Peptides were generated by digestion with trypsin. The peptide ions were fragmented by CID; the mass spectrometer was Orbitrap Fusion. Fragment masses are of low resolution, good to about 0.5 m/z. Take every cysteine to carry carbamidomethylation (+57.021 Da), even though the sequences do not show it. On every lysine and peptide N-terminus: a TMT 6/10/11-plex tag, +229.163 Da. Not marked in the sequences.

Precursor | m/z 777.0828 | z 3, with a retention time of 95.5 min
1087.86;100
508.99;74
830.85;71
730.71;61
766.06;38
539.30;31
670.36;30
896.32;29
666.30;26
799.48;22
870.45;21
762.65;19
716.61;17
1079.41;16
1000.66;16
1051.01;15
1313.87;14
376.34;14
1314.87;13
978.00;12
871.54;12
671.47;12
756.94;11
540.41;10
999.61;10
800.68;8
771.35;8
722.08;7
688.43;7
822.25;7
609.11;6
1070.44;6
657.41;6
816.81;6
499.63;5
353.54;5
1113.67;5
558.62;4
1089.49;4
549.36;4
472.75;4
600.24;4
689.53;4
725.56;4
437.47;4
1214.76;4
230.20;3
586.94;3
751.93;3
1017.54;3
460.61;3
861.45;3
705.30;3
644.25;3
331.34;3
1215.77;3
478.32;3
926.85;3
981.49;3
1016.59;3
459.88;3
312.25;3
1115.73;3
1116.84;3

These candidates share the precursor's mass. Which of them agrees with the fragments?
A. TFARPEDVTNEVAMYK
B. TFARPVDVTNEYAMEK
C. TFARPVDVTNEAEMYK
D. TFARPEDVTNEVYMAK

The answer is C. Tally of matched b and y ions: 12 for A, 20 for B, 26 for C and 8 for D.

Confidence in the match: 0.99
Peak annotations: 331.34 = b1 | 376.34 = y1 | 478.32 = b2 | 508.99 = b7^2 | 539.30 = y2 | 540.41 = y2 M+1 | 549.36 = b3 | 558.62 = b8^2 | 609.11 = b9^2 | 666.30 = b10^2 | 670.36 = y3 | 671.47 = y3 M+1 | 688.43 = b4-NH3 | 689.53 = b4-NH3 M+1 | 730.71 = b11^2 | 756.94 = b12-H2O^2 | 766.06 = b12^2 | 771.35 = precursor-H2O^3 | 799.48 = y4 | 800.68 = y4 M+1 | 830.85 = b13^2 | 870.45 = y5 | 871.54 = y5 M+1 | 896.32 = b14^2 | 926.85 = y14^2 | 981.49 = y6-H2O | 999.61 = y6 | 1016.59 = b7 | 1113.67 = y7 | 1115.73 = b8 | 1214.76 = y8 | 1215.77 = y8 M+1 | 1313.87 = y9 | 1314.87 = y9 M+1